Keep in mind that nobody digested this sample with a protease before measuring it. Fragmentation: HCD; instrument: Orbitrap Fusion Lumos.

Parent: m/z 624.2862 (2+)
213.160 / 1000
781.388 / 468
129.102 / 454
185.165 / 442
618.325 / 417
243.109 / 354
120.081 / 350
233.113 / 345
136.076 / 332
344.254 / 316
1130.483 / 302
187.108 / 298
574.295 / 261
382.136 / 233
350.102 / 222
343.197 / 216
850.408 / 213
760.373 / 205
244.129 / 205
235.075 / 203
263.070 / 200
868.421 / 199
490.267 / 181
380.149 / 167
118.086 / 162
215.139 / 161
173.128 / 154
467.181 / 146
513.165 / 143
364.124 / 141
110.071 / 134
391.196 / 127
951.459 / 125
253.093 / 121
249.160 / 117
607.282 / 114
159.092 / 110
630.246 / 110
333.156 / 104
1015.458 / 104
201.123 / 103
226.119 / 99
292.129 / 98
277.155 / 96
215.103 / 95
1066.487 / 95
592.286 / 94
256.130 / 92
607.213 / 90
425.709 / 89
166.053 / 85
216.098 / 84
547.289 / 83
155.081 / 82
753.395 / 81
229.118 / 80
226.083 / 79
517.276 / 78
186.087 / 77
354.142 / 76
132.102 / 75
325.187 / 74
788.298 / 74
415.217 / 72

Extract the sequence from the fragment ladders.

Precursor (2+) at m/z 624.2862: neutral mass 1246.558 Da.

y series | from C-terminus | start H2O + H+ (19.018):
y1 118.086: +99.068 = V
y2 233.113: +115.027 = D
y3 380.149: +147.036 = M(+15.99)
y4 467.181: +87.032 = S
y5 630.246: +163.065 = Y
Spacing between the final y ion and MH+: 617.32 = an unread stretch

b-ion ladder, read starting at the N-terminus, from a single proton (1.007):
b2 244.129: +243.122 = possibly D + K, or R + S
b3 343.197: +99.068 = V
b4 490.267: +147.070 = F
b5 547.289: +57.022 = G
b6 618.325: +71.036 = A
b7 781.388: +163.063 = Y
b8 868.421: +87.033 = S
b9 1015.458: +147.037 = M(+15.99)
b10 1130.483: +115.025 = D
Subtracting water and the last b ion from MH+: 99.07 = V

These singly charged ions give only part of the sequence: [gap 243.122]VFGAYSM[Oxidation]DV.

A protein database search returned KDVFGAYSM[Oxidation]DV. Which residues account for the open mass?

243.122 Da is KD, whose residues add up to 243.122.
Its calculated mass is 1246.554 Da, and the precursor gives 1246.558.

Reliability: 99%
Peak annotations: 118.086 -> y1+, 120.081 -> F immonium, 136.076 -> Y immonium, 215.103 -> y2-H2O+, 226.119 -> b2-H2O+, 233.113 -> y2+, 244.129 -> b2+, 292.129 -> internal-GAY, 325.187 -> b3-H2O+, 343.197 -> b3+, 350.102 -> internal-SM[Oxidation]D, 380.149 -> y3+, 391.196 -> b7++, 425.709 -> b8-H2O++, 467.181 -> y4+, 490.267 -> b4+, 513.165 -> internal-YSM[Oxidation]D, 547.289 -> b5+, 592.286 -> precursor-CH4SO++, 618.325 -> b6+, 630.246 -> y5+, 753.395 -> a7+, 781.388 -> b7+, 850.408 -> b8-H2O+, 868.421 -> b8+, 951.459 -> b9-CH4SO+, 1015.458 -> b9+, 1066.487 -> b10-CH4SO+, 1130.483 -> b10+